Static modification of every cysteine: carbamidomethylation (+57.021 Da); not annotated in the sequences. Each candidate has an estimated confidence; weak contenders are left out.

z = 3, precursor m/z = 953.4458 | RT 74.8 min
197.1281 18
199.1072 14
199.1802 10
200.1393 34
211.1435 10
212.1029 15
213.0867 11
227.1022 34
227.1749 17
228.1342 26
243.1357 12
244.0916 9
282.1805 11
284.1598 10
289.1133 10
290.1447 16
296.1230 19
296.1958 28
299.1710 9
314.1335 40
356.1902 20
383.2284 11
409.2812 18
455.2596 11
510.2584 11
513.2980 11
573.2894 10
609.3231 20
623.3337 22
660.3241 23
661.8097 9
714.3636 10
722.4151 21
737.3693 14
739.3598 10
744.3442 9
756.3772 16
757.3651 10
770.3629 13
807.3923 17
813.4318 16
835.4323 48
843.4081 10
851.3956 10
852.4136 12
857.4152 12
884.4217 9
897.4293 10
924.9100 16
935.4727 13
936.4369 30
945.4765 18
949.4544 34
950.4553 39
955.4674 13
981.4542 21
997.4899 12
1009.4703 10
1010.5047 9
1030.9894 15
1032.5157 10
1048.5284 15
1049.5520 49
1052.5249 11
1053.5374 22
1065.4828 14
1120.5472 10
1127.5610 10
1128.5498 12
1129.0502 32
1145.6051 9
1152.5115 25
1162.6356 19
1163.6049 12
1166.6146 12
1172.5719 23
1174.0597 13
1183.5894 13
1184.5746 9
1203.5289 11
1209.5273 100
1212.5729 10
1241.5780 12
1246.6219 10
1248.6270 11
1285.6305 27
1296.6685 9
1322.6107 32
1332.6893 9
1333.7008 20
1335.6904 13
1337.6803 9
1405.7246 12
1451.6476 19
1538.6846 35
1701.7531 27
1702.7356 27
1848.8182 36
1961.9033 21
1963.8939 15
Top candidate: SSNPESPVVIFYSEIGSEEFSNFHR (almost certain)
Modifications: none
Share of listed intensity explained: 42%
Cleavages seen: 17 of 24
Order not fixed by the main ion series: S1-N3, P4-E5, P7-V8, N22-R25
Peak labels:
284.1598 int(SPV)
289.1133 b3
296.1230 int(PES-H2O)
296.1958 int(PVV)
314.1335 int(PES)
383.2284 int(SPVV)
409.2812 int(PVVI)
510.2584 int(PESPV)
573.2894 y4
609.3231 int(PESPVV)
660.3241 y5
661.8097 y11(2+)
807.3923 y6
857.4152 y22(3+)
897.4293 b9
924.9100 y15(2+)
936.4369 y7
981.4542 y16(2+)
1010.5047 b10
1030.9894 y17(2+)
1065.4828 y8
1120.5472 y19-NH3(2+)
1129.0502 y19(2+)
1152.5115 y9
1172.5719 y20(2+)
1209.5273 y10
1285.6305 y22(2+)
1322.6107 y11
1451.6476 y12
1538.6846 y13
1701.7531 y14
1848.8182 y15
1961.9033 y16

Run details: The sample was sourced from Homo sapiens. Fragmented using HCD.